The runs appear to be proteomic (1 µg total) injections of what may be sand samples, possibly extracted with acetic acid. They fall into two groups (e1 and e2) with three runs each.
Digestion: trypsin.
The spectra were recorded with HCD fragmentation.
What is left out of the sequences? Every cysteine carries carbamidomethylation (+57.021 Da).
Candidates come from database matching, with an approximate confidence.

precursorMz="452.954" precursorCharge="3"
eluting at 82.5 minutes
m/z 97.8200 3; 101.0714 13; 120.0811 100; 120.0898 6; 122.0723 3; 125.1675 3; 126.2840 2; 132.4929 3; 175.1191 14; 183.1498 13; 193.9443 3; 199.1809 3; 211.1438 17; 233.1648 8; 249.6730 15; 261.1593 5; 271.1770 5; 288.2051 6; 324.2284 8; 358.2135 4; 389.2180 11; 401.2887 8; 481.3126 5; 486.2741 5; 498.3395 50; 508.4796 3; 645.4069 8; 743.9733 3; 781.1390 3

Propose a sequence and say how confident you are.
1) FLQPLLFPLIR (99%)

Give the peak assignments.
120.0811 [Imm-F], 498.3395 [y4], 211.1438 [int. PL], 249.6730 [y4²⁺], 175.1191 [y1], 101.0714 [Imm-Q], 183.1498 [int. PL-CO], 389.2180 [b3], 324.2284 [int. PLL], 233.1648 [a2], 401.2887 [y3], 645.4069 [y5], 288.2051 [y2], 261.1593 [b2], 486.2741 [b4], 271.1770 [y2-NH3], 481.3126 [y4-NH3], 358.2135 [int. LFP]